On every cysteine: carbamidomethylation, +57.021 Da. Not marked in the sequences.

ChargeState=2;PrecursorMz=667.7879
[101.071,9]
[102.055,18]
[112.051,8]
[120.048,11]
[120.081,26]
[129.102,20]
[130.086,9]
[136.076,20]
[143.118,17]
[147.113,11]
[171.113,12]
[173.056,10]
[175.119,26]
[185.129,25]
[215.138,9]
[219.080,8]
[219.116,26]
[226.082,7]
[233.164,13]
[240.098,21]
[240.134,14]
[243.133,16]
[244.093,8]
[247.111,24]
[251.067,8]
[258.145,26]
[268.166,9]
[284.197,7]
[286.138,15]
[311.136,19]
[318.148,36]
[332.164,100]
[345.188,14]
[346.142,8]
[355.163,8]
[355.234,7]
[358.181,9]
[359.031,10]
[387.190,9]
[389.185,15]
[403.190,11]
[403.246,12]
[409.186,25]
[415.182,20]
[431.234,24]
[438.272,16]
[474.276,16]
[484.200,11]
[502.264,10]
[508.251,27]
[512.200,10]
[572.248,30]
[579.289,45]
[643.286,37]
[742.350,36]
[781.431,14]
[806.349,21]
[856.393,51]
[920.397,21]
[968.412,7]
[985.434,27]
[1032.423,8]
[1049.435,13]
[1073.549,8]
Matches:
#1 N(deam)GLENYAYSM(ox)R | 98%
Monoisotopic mass: 1333.5609 Da; Error: +0.3 ppm; Matched intensity: 43%; Backbone bonds with an ion: 8 of 10; Stretches of unproven order: N1-G2, S9-M10
Ion assignments:
mz,ion
856.39,y7-CH4SO
579.29,y5-CH4SO
643.29,y5
742.35,y6-CH4SO
572.25,y4
508.25,y4-CH4SO
985.43,y8-CH4SO
175.12,y1
258.15,a3
409.19,y3
920.40,y7
806.35,y6
136.08,immonium Y
415.18,b4
102.06,immonium E
286.14,b3
345.19,y3-CH4SO
1049.44,y8
173.06,b2
512.20,b5-NH3
387.19,a4

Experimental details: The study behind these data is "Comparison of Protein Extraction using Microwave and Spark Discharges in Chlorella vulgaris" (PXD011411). The sample is from Chlorella vulgaris. Conditions of this sample: material: whole cells; treatment: spark discharge; extract: pellet; time: directly processed. enzyme=trypsin. Run on Q Exactive, fragmented with HCD.